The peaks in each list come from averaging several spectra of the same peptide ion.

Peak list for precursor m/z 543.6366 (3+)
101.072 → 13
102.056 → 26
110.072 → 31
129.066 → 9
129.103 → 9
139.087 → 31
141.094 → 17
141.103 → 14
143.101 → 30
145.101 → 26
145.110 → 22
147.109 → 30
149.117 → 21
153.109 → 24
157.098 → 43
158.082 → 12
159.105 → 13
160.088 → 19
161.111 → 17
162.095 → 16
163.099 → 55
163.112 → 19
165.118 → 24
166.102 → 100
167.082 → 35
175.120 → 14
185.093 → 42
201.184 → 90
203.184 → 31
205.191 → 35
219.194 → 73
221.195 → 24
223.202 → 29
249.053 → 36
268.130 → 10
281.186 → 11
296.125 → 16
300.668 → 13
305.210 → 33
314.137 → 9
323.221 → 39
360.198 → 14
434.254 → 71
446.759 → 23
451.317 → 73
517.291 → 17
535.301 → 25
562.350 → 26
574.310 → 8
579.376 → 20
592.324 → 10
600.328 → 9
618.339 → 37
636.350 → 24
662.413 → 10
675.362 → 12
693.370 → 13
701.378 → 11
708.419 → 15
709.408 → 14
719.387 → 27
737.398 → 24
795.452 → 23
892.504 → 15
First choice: (+304.21)-ETTTPSEQK(+304.21)
Confidence: confident, 99%
PTMs: an iTRAQ 8-plex tag on the N-terminus and an iTRAQ 8-plex tag on K9
Formula: C55[13C]14H117N17[15N]2O25
Intensity explained: 31%
Bond coverage: 8 of 8
Protein match: Glycerol uptake facilitator protein (glpF, P0AER0)
Protein positions: 270-278
Peaks accounted for: imm. Q (101.072) | imm. E (102.056) | internal PSE-H2O (296.125) | intact tag (305.210) | internal PSE (314.137) | b1 (434.254) | y5++ (446.759) | y1 (451.317) | b2-H2O (517.291) | b2 (535.301) | y2-NH3 (562.350) | y2 (579.376) | b3-H2O (618.339) | b3 (636.350) | y3 (708.419) | a4 (709.408) | b4-H2O (719.387) | b4 (737.398) | y4 (795.452) | y5 (892.504)

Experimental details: In terms of species, the sample is from Escherichia coli. Peptide fragmentation: HCD.